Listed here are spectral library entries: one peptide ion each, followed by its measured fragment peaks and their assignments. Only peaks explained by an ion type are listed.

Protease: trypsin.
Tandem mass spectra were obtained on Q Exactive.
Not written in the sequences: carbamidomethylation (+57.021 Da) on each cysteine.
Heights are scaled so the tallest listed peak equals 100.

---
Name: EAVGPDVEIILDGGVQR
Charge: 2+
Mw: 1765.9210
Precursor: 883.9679
mzs: [155.082,171.113,175.119,201.087,228.135,270.110,312.154,516.292,631.312,744.404,857.476,970.570,1099.601]
intensities: [18,19,28,28,24,38,23,89,37,53,93,100,45]
ann: ["GP internal","AV internal","y1","b2","VQ internal","GPD internal","PDV internal","y5","y6","y7","y8","y9","y10"]
Confidence in the match: 99%

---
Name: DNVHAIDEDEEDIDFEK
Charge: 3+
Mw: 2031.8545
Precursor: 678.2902
mzs: [217.083,227.067,245.077,423.225,466.202,537.243,538.250,650.326,651.332,765.356,766.365,895.413]
intensities: [14,17,58,31,71,29,100,28,56,22,90,31]
ann: ["DE-CO internal","DE-H2O internal","DE internal","y3","b4","b5","y4","b6","y5","b7","y6","y7"]
Confidence in the match: 99%

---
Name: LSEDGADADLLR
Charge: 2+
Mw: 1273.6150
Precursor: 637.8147
mzs: [102.055,183.114,201.123,587.355,702.379,830.433,945.464,1161.560]
intensities: [59,29,100,46,37,57,57,37]
ann: ["Imm-E","b2-H2O","b2","y5","y6","y8","y9","y11"]
Confidence in the match: 99%

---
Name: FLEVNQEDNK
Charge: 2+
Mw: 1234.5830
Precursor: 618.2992
mzs: [215.139,233.165,243.135,261.159,376.183,390.203,505.225,747.328,846.400,957.437,975.442]
intensities: [7,100,14,59,6,19,7,36,28,14,55]
ann: ["LE-CO internal","a2","LE internal","b2","y3","b3","y4","y6","y7","b8-H2O","b8"]
Confidence in the match: 99%

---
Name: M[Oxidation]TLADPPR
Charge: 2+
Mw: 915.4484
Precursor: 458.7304
mzs: [157.134,175.119,185.129,221.096,249.091,369.225,484.252,555.288]
intensities: [6,43,6,5,20,100,6,7]
ann: ["LA-CO internal","y1","LA internal","a2","b2","y3","y4","y5"]
Confidence in the match: 99%